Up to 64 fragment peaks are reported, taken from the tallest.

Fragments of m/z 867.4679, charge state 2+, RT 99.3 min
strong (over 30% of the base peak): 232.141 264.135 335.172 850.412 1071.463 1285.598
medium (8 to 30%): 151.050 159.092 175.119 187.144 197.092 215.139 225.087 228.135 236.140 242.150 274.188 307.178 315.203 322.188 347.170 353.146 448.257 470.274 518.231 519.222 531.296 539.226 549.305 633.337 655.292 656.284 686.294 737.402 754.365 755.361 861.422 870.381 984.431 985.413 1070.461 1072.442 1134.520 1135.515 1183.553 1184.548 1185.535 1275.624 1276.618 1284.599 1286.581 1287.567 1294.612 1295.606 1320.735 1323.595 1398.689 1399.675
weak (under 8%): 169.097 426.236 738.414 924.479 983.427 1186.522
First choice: INWPALTEAVQNHIK (uncertain, 60%); else none of these (uncertain, 40%)
Measured neutral mass: 1732.921 Da
Matched peaks: 738.41 y6, 1320.74 y12, 228.14 b2, 159.09 immonium W

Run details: Source organism: Bombyx mori. Developmental time course of the silkworm Bombyx mori covering egg, larval, pupal and adult stages, profiled by paired proteomics and 3' RNA-seq from the same whole-animal samples. Five pooled replicates per timepoint were measured by label-free single-shot proteomics to characterise stage-specific protein dynamics and compare them with transcripts and with Drosophila melanogaster. Sample conditions: material: whole animal; time: egg, freshly laid (white); stage: egg. The enzyme used for digestion was trypsin. Mass spectrometer: Orbitrap Exploris 480. Fragmentation method: HCD.